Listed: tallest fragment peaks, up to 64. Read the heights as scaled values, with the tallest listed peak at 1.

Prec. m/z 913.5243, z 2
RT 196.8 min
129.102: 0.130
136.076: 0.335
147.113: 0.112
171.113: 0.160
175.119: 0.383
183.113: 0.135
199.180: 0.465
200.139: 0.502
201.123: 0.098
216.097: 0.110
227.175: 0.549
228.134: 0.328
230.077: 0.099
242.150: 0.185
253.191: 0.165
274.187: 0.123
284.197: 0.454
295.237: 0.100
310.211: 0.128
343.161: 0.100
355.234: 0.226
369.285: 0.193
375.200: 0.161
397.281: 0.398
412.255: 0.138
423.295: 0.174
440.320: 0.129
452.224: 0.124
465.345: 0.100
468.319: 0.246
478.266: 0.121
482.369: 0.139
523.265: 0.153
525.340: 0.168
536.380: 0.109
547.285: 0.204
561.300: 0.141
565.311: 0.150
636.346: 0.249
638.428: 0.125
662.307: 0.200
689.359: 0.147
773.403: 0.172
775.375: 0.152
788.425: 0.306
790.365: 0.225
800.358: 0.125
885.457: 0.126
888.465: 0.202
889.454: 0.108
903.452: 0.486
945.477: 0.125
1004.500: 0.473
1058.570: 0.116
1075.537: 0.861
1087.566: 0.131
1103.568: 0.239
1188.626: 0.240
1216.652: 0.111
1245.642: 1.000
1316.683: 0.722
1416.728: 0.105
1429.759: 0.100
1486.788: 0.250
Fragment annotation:
1245.642	y12
1075.537	y10
1316.683	y13
227.175	b2
200.139	int VQ-CO
903.452	y8
1004.500	y9
199.180	a2
284.197	int LLG
397.281	b4
175.119	y1
228.134	int VQ
788.425	y7
1486.788	y15
1188.626	y11
355.234	int LGLA
369.285	a4
242.150	int GLA
375.200	y3
171.113	int LG
689.359	y6
561.300	y5
638.428	b7
216.097	int QS
1429.759	y14
343.161	int DVQ
Leading candidate: LLLGLAGLATDVQSVAQ[Deamidated]R
Estimated probability: 98%
Modified residues: deamidation on Q17; Calculated monoisotopic mass: 1825.0309 Da; Explained intensity: 61%; Bonds covered: 14 of 17; Neutral mass: 1825.034 Da

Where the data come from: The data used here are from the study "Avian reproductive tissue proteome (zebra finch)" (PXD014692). Species of origin: Taeniopygia guttata. Gonads dounced in RIPA buffer, 150 µg protein run on NuPAGE gel, 4 molecular-weight fractions per sample, in-gel trypsin digestion, StageTip desalting; EASY-nLC 1200 C18 215-min gradient, Q Exactive HF Top20 DDA, MaxQuant LFQ. The sample: run type: fraction series; extract: RIPA buffer protein extract, SDS-PAGE in-gel tryptic digest. Proteins were proteolysed with trypsin. Fragmentation: HCD.